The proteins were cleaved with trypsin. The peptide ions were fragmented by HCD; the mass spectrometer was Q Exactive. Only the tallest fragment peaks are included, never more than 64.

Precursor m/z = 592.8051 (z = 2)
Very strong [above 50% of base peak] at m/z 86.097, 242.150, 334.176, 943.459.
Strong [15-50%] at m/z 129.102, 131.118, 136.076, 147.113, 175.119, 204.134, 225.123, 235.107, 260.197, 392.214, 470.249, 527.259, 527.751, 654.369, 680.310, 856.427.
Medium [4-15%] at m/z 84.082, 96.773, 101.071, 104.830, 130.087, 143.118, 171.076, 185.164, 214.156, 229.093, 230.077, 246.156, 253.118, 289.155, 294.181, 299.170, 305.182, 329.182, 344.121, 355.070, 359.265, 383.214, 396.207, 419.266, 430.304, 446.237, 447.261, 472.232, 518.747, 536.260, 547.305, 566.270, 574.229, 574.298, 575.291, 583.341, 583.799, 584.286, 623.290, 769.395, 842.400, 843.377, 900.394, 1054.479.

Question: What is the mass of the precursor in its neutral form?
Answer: Subtract 1.00728 from the m/z and multiply the result by 2: 1183.596 Da.

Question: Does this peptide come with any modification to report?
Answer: No modifications to list.

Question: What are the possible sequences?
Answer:
- LQSSDALSHAR (0.99)

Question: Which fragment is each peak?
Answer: {"86.10": "immonium L/I", "101.07": "immonium Q", "175.12": "y1", "214.16": "a2", "225.12": "b2-NH3", "242.15": "b2", "246.16": "y2", "329.18": "b3", "383.21": "y3", "470.25": "y4", "472.23": "y9++", "527.26": "y10-H2O++", "527.75": "y10-NH3++", "536.26": "y10++", "583.80": "p-H2O++", "584.29": "p-NH3++", "654.37": "y6", "769.40": "y7", "856.43": "y8", "943.46": "y9"}